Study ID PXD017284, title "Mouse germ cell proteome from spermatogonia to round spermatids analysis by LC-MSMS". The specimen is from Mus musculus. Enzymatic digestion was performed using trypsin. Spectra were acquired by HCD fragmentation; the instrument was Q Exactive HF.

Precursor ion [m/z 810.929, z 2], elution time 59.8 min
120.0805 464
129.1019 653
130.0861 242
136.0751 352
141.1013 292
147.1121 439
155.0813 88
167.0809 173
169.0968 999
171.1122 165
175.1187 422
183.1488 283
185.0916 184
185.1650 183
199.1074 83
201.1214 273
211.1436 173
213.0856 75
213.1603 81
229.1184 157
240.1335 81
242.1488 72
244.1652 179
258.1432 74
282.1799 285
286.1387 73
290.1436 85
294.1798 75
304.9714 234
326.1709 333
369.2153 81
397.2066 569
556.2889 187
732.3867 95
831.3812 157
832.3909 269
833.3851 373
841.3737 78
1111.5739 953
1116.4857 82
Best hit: DLPALPGGPAGGTGELAK - 90%
Modifications: none | Monoisotopic mass: 1619.8519 Da | Source protein: Endonuclease G, mitochondrial (Endog, O08600) | Location: 46-63 | Organism: Mus musculus | Measured neutral mass: 1619.843 Da
Ions assigned:
120.0805 464 n/a
129.1019 653 y1-H2O
130.0861 242 y1-NH3
136.0751 352 n/a
141.1013 292 n/a
147.1121 439 y1
155.0813 88 n/a
167.0809 173 n/a
169.0968 999 n/a
171.1122 165 n/a
175.1187 422 n/a
183.1488 283 n/a
185.0916 184 n/a
185.1650 183 n/a
199.1074 83 n/a
201.1214 273 a2
211.1436 173 n/a
213.0856 75 n/a
213.1603 81 n/a
229.1184 157 b2
240.1335 81 n/a
242.1488 72 n/a
244.1652 179 n/a
258.1432 74 n/a
282.1799 285 internal LPA
286.1387 73 n/a
290.1436 85 n/a
294.1798 75 n/a
304.9714 234 n/a
326.1709 333 b3
369.2153 81 a4
397.2066 569 b4
556.2889 187 y13++
732.3867 95 y8
831.3812 157 n/a
832.3909 269 n/a
833.3851 373 n/a
841.3737 78 n/a
1111.5739 953 y13
1116.4857 82 n/a